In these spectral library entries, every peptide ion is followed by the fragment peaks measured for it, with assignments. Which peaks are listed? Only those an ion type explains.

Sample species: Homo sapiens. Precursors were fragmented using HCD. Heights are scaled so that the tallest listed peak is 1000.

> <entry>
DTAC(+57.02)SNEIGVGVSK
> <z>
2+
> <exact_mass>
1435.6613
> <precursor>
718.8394
#mass/charge I Annotation
129.103 215 y1-H2O
130.087 77 y1-NH3
133.044 273 imm. C(cam)
147.113 186 y1
189.087 328 a2
199.071 764 b2-H2O
204.081 54 internal AC(+57.02)-CO
216.134 124 y2-H2O
217.081 352 b2
232.075 129 internal AC(+57.02)
234.144 586 y2
243.135 55 internal EI
244.092 81 internal NE
270.108 629 b3-H2O
288.118 124 b3
313.186 78 internal GVGV
331.124 135 internal SNE
333.212 82 y3
362.113 72 internal C(+57.02)SN
390.234 878 y4
420.155 48 a4
444.208 51 internal SNEI
448.149 76 b4
489.302 235 y5
491.155 131 internal C(+57.02)SNE
528.313 50 y6-H2O
546.324 1000 y6
566.276 56 y11-H2O²⁺
659.408 378 y7
770.437 85 y8-H2O
778.265 127 b7
788.450 207 y8
885.460 47 y9-NH3
902.493 295 y9
971.512 85 y10-H2O
989.524 641 y10
1149.553 354 y11
1220.588 132 y12
Estimated probability: 99%

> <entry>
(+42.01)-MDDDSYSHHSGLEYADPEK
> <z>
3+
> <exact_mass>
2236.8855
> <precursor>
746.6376
#mass/charge I Annotation
110.071 50 imm. H
129.102 141 y1-H2O
130.086 91 y1-NH3
136.075 120 imm. Y
146.063 447 a1
147.113 203 y1
174.058 320 b1
185.055 58 internal DS-H2O
199.107 109 internal PE-CO
203.066 87 internal DS
225.098 49 internal SH
227.102 208 internal PE
231.061 113 internal DD
258.144 89 y2-H2O
275.125 34 internal HH
276.155 116 y2
289.084 87 b2
346.087 140 internal DDD
350.133 38 internal YAD
355.197 58 y3-H2O
362.156 29 internal SHH
373.207 1000 y3
433.119 40 internal DDDS
488.234 86 y4
559.271 54 y5
691.820 38 y12²⁺
722.334 93 y6
851.376 58 y7
1021.481 61 y9
1108.513 147 y10
1245.571 74 y11
1246.575 74 y11 isotope
Estimated probability: 99%

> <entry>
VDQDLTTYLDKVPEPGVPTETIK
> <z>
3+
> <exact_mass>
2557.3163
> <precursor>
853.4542
#mass/charge I Annotation
129.103 241 y1-H2O
136.076 103 imm. Y
147.114 55 y1
155.082 84 internal PG
171.114 114 internal PT-CO
187.109 83 a2
199.109 169 internal PT
215.104 94 b2
227.104 272 internal PE
244.094 167 internal DQ
244.130 94 internal DK
254.151 87 internal PGV
343.163 68 b3
357.215 53 internal LDK
359.121 120 internal DQD
456.285 54 internal LDKV
458.190 142 b4
471.271 469 y9²⁺
472.206 60 internal DQDL
480.250 61 internal PEPGV
543.280 56 a5
571.277 110 b5
584.318 192 y11²⁺
672.326 51 b6
688.392 708 y6
844.479 115 y8
893.487 53 y16²⁺
941.536 992 y9
944.017 59 y17²⁺
944.518 104 y17²⁺ isotope
994.529 233 y18²⁺
1049.531 99 b9
1052.551 51 y10-H2O
1070.576 72 y10
1108.584 106 y20²⁺
1164.559 63 b10
1167.633 1000 y11
1266.699 63 y12
1292.648 78 b11
1391.713 299 b12
Estimated probability: 90%